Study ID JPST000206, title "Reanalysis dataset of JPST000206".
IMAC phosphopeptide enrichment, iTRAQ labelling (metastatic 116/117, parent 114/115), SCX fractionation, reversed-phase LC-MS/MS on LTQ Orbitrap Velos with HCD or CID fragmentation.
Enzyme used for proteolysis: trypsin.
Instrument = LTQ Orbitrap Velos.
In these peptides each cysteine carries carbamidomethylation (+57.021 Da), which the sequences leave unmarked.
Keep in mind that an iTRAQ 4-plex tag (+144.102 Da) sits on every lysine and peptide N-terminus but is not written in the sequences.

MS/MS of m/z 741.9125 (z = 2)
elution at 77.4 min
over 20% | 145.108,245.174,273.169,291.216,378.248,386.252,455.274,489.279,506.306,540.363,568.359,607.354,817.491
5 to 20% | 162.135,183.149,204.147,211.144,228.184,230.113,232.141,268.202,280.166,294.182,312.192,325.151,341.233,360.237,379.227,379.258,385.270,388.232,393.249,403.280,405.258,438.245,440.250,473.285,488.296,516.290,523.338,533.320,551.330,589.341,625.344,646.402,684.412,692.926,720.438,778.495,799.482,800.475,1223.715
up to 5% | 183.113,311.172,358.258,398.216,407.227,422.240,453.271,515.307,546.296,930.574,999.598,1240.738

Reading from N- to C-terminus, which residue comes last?
It is lysine (K).

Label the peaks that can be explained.
291.216: y1+, 378.248: y2+, 506.306: y3+, 607.354: y4+, 720.438: y5+, 817.491: y6+, 930.574: y7+, 273.169: b1+, 386.252: b2+, 360.237: y2-H2O+, 488.296: y3-H2O+, 489.279: y3-NH3+, 589.341: y4-H2O+, 799.482: y6-H2O+, 999.598: y8-H3PO4+, 455.274: b3-H3PO4+, 568.359: b4-H3PO4+, 778.495: b6-H3PO4+, 245.174: a1+, 358.258: a2+, 692.926: precursor-H3PO4++, 183.149: int(LP-CO), 211.144: int(LP), 230.113: int(TQ), 294.182: int(PLT-H2O), 312.192: int(PLT), 440.250: int(PLTQ), 145.108: tag ion

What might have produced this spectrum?
1) QLS(+79.97)LPLTQSK, probability 99%

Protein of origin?
Myotubularin-related protein 12 (MTMR12, Q9C0I1), residues 562 to 571.